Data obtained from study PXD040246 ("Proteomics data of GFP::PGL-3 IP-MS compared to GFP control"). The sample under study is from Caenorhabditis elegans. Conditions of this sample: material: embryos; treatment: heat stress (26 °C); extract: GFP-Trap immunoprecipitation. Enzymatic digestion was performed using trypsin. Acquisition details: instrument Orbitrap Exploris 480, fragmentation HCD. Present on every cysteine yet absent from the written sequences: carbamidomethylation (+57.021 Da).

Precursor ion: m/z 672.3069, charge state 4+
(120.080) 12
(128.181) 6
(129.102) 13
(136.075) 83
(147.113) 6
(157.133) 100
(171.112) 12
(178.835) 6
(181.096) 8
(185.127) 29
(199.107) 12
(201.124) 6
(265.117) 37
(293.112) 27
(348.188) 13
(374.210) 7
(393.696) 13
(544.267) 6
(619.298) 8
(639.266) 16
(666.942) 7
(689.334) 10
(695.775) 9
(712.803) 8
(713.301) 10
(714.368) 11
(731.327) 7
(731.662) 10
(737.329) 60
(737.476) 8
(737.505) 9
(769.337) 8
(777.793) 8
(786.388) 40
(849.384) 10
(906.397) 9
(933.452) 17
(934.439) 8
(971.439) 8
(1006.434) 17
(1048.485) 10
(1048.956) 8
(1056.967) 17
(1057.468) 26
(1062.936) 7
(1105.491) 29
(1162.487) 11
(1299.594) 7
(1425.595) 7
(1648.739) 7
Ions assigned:
374.21	y3
689.33	y5
786.39	y6
393.70	y6 2+
933.45	y7
1048.49	y8
1299.59	y10
849.38	y14 2+
906.40	y15 2+
1006.43	y17 2+
1056.97	y18 2+
1105.49	y19 2+
737.33	y19 3+
185.13	b2
348.19	b3
971.44	b9-H2O
157.13	a2
171.11	int PT-CO
181.10	int PT-H2O
199.11	int PT
265.12	int YE-CO
293.11	int YE
120.08	immonium F
136.08	immonium Y
1057.47	y18 2+ M+1
ID: AIYEPTAENGHFGHNDFPWEQAR
P(correct): 0.99
Mods: none; Monoisotopic mass: 2685.1997 Da; Explained intensity: 74%; Bonds covered: 13 of 22